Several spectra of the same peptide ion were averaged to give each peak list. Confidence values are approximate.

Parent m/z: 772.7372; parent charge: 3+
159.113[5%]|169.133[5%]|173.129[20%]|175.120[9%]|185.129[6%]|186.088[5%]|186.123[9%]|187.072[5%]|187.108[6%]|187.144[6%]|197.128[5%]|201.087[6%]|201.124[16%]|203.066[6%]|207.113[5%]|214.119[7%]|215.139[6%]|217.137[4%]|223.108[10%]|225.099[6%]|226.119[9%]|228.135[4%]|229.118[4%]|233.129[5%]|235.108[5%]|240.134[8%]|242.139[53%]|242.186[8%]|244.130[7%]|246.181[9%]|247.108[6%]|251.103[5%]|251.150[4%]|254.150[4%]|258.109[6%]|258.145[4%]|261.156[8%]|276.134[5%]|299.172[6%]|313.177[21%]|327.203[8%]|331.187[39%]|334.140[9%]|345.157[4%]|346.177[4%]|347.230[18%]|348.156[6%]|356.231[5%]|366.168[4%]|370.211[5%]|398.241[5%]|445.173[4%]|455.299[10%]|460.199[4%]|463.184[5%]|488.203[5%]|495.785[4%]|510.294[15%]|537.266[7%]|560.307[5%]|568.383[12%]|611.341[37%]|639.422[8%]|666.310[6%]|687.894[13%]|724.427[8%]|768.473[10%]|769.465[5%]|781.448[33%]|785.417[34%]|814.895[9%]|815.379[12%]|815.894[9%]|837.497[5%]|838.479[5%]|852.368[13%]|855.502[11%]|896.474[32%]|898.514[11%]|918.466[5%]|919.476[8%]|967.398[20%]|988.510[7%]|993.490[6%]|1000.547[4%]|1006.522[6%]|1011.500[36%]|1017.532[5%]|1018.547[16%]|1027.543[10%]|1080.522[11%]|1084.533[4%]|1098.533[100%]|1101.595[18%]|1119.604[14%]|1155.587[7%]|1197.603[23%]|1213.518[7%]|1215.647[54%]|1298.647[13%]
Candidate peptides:
- LKNVLAESYTVSDDGITYTVK	moderate, 70%
- LKNVLAESYTVSDDGLTYTVK	very low, 30%
Ions assigned (first sequence): y10 = 1098.533, y5 = 611.341, y9 = 1011.500, y7 = 781.448, y8 = 896.474, y11 = 1197.603, TV-CO internal = 173.129, y3 = 347.230, b10-H2O = 1101.595, TV internal = 201.124, y4 = 510.294, b10 = 1119.604, y12 = 1298.647, b5 = 568.383, y10-H2O = 1080.522, b8 = 855.502, b4 = 455.299, SY-CO internal = 223.108, y2 = 246.181, NV-CO internal = 186.123, b6 = 639.422, b2 = 242.186, NVL internal = 327.203, y6 = 724.427, NV internal = 214.119, LA internal = 185.129, SD internal = 203.066, AE internal = 201.087, IT internal = 215.139, y9-H2O = 993.490, VS internal = 187.108, IT-CO internal = 187.144, TYT-H2O internal = 348.156, IT-H2O internal = 197.128, b10²⁺ = 560.307, VS-CO internal = 159.113, b3 = 356.231, NVLA internal = 398.241, SY internal = 251.103, b9-H2O = 1000.547, TYT internal = 366.168

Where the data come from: Origin (species): Escherichia coli. Fragmentation mode: HCD.